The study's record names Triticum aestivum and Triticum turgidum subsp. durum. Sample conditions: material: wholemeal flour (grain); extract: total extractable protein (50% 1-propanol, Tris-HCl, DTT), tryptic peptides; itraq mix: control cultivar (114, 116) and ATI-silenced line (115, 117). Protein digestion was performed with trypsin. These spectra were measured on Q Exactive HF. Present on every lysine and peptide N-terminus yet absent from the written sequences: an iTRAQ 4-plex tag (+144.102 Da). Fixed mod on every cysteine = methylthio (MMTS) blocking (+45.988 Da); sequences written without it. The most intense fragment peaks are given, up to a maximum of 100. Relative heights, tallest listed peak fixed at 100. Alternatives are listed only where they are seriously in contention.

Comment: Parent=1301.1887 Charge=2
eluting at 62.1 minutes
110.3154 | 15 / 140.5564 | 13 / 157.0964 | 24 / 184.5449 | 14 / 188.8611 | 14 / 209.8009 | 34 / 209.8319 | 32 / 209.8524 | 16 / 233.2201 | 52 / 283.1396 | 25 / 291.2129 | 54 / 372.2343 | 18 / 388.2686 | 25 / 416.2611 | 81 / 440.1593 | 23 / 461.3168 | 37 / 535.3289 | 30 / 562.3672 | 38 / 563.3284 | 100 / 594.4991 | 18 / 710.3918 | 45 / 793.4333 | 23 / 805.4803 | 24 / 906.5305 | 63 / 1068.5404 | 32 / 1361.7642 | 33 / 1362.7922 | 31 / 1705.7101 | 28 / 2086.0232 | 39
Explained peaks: 291.2129 = y1 +K, 461.3168 = y3 +GL, 562.3672 = y4 +T, 805.4803 = y7 +GSV, 906.5305 = y8 +T, 1361.7642 = y13, 416.2611 = b3 +GTI, 563.3284 = b4 +F, 710.3918 = b5 +F, 1068.5404 = b8 +TQE, 793.4333 = b6-H2O, 388.2686 = a3, 535.3289 = a4
Interpretation: GTIFFTQEGDGPTTVTGSVTGLK, probable, 90%
Molecular formula: C110[13C]6H185N27[15N]2O38; Explained intensity: 60%; Protein: Superoxide dismutase [Cu-Zn] (TRITD_2Bv1G043230, A0A9R1PFM4); Location: 16-38; Species: Triticum turgidum